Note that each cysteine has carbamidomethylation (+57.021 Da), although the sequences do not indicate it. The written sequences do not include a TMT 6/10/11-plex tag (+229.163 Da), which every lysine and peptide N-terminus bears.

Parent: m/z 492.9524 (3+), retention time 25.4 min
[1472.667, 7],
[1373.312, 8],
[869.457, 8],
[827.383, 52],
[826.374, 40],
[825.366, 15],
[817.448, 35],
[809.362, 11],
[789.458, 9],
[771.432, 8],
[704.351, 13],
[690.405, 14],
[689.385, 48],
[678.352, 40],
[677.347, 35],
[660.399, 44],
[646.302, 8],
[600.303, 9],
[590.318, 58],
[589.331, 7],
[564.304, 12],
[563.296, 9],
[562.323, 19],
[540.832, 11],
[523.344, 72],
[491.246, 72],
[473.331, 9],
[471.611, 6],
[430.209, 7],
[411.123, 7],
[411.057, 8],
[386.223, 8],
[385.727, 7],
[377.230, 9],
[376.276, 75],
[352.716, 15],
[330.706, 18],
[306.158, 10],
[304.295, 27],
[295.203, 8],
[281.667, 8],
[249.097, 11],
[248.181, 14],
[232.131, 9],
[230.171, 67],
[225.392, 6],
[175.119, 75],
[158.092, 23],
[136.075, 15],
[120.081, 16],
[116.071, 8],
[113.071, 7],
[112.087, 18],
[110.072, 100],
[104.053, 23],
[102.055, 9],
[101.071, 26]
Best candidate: TCVVQHFK
Estimated confidence: 0.99
Mods: only the fixed ones | Elemental formula: C61[13C]8H111N15[15N]2O16S | Calculated mass: 1475.8325 Da | Precursor mass error: +2.0 ppm | Explained intensity: 51% | Bonds covered: 6 of 7 | Species: Rattus norvegicus | Observed mass: 1475.835 Da
Peak labels: 376.276: y1, 523.344: y2, 660.399: y3, 330.706: y3++, 491.246: b2, 590.318: b3, 689.385: b4, 817.448: b5, 771.432: y4-NH3, 386.223: y4-NH3++, 562.323: a3, 101.071: Imm-Q, 110.072: Imm-H, 120.081: Imm-F, 230.171: cleaved tag

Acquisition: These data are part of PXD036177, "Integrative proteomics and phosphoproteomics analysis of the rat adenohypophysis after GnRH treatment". Taxon: Rattus norvegicus. The protease used was trypsin. The mass spectrometer used was Q Exactive HF, with HCD as the fragmentation method.